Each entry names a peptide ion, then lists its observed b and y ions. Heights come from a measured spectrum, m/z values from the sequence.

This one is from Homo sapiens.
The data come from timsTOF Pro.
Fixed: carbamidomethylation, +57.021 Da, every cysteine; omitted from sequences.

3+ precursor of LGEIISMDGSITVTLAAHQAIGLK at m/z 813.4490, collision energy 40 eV
300.155 ... 1.000 b3; 847.975 ... 0.792 y17++; 317.218 ... 0.679 y3; 1070.096 ... 0.566 y21++; 661.893 ... 0.453 y13++;
957.012 ... 0.453 y19++; 1013.554 ... 0.387 y20++; 413.239 ... 0.377 b4; 837.494 ... 0.245 y8; 1322.779 ... 0.236 y13;
766.457 ... 0.198 y7; 908.531 ... 0.198 y9; 526.324 ... 0.123 b5; 613.356 ... 0.123 b6; 790.462 ... 0.094 y16++;
1021.615 ... 0.094 y10

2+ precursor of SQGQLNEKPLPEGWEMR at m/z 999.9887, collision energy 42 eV
306.159 ... 1.000 y2; 1114.535 ... 0.891 y9; 1095.579 ... 0.812 b10; 904.398 ... 0.781 y7; 514.262 ... 0.750 b5;
1321.675 ... 0.578 b12; 628.305 ... 0.203 b6; 885.442 ... 0.172 b8

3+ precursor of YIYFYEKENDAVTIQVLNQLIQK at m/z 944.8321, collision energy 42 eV
440.218 ... 1.000 b3; 542.330 ... 0.748 y9++; 856.525 ... 0.519 y7; 913.505 ... 0.481 y16++; 768.356 ... 0.435 b12++;
818.880 ... 0.427 b13++; 734.448 ... 0.420 y13++; 277.155 ... 0.405 b2; 955.594 ... 0.382 y8; 629.398 ... 0.321 y5;
988.986 ... 0.321 b16++; 501.340 ... 0.298 y4; 750.350 ... 0.191 b5; 388.255 ... 0.183 y3; 1166.578 ... 0.168 b19++;
1279.662 ... 0.153 b21++; 1396.852 ... 0.092 y12; 1083.652 ... 0.084 y9; 743.441 ... 0.076 y6

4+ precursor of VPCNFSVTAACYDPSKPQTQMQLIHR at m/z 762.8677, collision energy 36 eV
782.425 ... 1.000 y13++; 921.470 ... 0.291 y15++; 425.262 ... 0.260 y3; 626.335 ... 0.238 y10++; 839.938 ... 0.238 y14++;
1001.485 ... 0.238 y16++; 618.270 ... 0.220 b5; 733.898 ... 0.203 y12++; 804.371 ... 0.198 b7; 312.178 ... 0.194 y2;
357.159 ... 0.176 b3; 577.809 ... 0.172 y9++; 797.445 ... 0.167 y6; 1037.004 ... 0.163 y17++; 905.419 ... 0.159 b8;
1123.046 ... 0.159 y19++; 538.346 ... 0.145 y4; 1047.493 ... 0.137 b10; 1026.551 ... 0.101 y8; 705.302 ... 0.097 b6;
925.504 ... 0.088 y7; 1251.663 ... 0.088 y10; 666.405 ... 0.053 y5; 976.456 ... 0.048 b9